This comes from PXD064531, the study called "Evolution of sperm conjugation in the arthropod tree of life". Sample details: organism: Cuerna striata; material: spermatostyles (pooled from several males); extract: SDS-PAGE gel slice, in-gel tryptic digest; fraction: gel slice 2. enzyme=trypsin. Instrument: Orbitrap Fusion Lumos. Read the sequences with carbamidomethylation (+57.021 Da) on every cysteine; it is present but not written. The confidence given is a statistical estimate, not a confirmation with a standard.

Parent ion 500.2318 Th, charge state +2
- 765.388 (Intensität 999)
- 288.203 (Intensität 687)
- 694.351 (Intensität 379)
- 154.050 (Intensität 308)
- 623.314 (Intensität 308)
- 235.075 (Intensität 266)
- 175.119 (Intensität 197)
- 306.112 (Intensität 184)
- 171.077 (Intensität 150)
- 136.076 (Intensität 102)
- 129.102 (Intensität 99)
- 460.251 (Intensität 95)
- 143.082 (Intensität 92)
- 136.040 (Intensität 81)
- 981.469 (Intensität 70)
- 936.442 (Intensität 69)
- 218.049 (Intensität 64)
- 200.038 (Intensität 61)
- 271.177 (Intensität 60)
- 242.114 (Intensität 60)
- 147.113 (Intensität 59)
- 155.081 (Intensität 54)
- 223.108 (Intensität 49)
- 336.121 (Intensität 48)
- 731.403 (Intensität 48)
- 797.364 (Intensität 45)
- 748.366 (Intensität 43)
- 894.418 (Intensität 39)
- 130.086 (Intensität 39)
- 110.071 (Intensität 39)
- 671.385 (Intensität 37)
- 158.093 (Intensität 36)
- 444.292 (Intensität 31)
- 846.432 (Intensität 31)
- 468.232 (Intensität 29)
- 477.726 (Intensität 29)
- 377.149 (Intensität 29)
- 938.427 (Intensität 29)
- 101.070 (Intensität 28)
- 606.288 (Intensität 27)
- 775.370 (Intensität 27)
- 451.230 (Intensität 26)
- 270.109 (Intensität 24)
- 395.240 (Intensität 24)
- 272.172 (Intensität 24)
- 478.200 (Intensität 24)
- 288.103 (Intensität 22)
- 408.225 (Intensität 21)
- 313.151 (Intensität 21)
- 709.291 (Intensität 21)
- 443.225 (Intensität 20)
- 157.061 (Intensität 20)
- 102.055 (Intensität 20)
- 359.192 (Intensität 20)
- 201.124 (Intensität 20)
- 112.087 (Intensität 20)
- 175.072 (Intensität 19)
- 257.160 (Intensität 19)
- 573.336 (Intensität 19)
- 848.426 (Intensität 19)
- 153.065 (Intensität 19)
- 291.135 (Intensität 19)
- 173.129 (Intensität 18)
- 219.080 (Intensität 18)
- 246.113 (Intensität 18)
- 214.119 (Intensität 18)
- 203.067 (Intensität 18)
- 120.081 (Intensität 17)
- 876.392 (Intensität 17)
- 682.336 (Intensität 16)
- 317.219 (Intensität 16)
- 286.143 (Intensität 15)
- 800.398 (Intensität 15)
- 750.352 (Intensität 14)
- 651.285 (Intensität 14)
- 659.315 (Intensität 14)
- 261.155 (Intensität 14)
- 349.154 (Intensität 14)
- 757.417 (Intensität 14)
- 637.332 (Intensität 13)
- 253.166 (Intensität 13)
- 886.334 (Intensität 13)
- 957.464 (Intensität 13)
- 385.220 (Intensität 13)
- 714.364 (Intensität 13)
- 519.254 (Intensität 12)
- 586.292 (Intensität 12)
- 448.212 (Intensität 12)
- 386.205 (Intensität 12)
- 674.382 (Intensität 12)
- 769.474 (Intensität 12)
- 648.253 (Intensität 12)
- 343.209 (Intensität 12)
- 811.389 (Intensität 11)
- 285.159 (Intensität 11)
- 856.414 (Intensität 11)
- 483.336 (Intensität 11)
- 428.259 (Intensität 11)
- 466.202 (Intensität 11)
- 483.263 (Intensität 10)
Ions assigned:
175.119,y1 +R
288.203,y2 +L
460.251,y4 +GN(+0.98)
623.314,y5 +Y
694.351,y6 +A
765.388,y7 +A
235.075,b2 +SM(+15.99)
306.112,b3 +A
377.149,b4 +A
158.093,y1-NH3
271.177,y2-NH3
385.220,y3-H2O
386.205,y3-NH3
443.225,y4-NH3
606.288,y5-NH3
748.366,y7-NH3
848.426,y8-CH4SO
171.077,b2-CH4SO
242.114,b3-CH4SO
288.103,b3-H2O
313.151,b4-CH4SO
349.154,a4
468.232,parent-CH4SO++
143.082,int(AA)
219.080,int(M(+15.99)A)
336.121,int(YGN(+0.98))
112.087,immonium R-NH3
136.076,immonium Y
Candidates, best first:
* SM(+15.99)AAYGN(+0.98)LR, probability 0.99
Formula: C41H66N12O15S; Theoretical neutral mass: 998.4491 Da; Share of listed intensity explained: 65%; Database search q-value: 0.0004; Measured neutral mass: 998.449 Da; Order taken from the database: S1-M2, G6-N7